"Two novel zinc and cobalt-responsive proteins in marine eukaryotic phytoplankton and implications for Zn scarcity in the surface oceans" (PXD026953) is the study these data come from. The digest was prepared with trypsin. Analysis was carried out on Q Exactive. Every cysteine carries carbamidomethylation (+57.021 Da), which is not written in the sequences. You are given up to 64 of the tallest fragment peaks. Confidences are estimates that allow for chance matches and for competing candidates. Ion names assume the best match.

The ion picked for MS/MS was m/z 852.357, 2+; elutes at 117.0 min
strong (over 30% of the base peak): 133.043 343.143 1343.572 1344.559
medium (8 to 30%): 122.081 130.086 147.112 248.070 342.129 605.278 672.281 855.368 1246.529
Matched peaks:
y1: 147.112
y5: 605.278
y7: 855.368
y10: 1246.529
y11: 1343.572
y11++: 672.281
y1-NH3: 130.086
b3-H2O: 343.143
SC internal: 248.070
PED internal: 342.129
immonium C(cam): 133.043
Suggested sequence: ISCPEDFSYDDLDK
Estimated confidence: strong, 90%
Elemental formula: C73H106N16O29S
Monoisotopic mass: 1702.7032 Da
Intensity explained: 81%
Precursor neutral mass: 1702.699 Da
Stretches of unproven order: I1-C3, E5-F7, S8-Y9, D10-D13